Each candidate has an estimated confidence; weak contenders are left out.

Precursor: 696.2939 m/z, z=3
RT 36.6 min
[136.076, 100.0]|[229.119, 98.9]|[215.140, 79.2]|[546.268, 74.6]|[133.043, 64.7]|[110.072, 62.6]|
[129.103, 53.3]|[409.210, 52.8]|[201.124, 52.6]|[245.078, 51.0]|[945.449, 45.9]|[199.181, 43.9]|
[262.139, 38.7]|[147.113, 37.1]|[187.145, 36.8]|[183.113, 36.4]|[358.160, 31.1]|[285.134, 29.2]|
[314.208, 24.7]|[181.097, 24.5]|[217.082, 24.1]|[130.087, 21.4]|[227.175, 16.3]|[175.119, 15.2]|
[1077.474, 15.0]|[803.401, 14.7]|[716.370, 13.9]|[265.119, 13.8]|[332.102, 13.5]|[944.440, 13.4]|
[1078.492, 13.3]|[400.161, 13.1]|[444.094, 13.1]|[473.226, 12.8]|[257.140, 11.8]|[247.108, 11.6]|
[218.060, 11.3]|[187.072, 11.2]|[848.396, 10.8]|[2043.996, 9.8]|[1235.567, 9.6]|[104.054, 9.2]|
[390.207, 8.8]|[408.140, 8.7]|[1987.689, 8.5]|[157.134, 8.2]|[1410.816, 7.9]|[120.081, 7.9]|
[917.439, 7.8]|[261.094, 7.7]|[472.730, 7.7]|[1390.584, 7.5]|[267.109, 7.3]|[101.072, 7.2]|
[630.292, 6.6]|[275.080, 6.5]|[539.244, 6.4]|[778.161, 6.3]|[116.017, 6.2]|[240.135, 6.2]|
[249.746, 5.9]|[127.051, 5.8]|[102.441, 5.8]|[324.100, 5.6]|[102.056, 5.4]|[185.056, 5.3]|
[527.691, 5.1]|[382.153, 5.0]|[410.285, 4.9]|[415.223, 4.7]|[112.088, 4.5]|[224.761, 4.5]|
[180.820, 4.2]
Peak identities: 102.056 Imm-E | 110.072 Imm-H | 120.081 Imm-F | 129.103 y1-H2O | 130.087 y1-NH3 | 133.043 Imm-C(cam) | 136.076 Imm-Y | 147.113 y1 | 201.124 a2 | 217.082 internal DE-CO | 218.060 internal C[+57.0215]G | 229.119 b2 | 245.078 internal DE | 257.140 internal HF-CO | 262.139 y2 | 265.119 y4-NH3^2+ | 275.080 internal C[+57.0215]N | 285.134 internal HF | 324.100 internal YC[+57.0215] | 332.102 internal C[+57.0215]GN | 358.160 b3 | 400.161 internal HFD | 408.140 internal DEY | 409.210 y3 | 539.244 y9^2+ | 546.268 y4 | 716.370 y6 | 803.401 y7 | 917.439 y8 | 1077.474 y9 | 1235.567 y11
Top hit: IDEYC[+57.0215]GNGTC[+57.0215]NSGIHFDK (0.99)
Elemental formula: C86H127N25O32S2
Theoretical neutral mass: 2085.8520 Da
Mass error: +3.7 ppm
Explained intensity: 62%
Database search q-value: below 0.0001
Source protein: L-lactate dehydrogenase (ldh, A0AA87NS88)
Precursor neutral mass: 2085.860 Da

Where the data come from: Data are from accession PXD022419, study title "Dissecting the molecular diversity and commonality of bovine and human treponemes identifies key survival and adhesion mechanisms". Sample conditions: material: cell pellet. The enzyme used for digestion was trypsin. Measured on Q Exactive.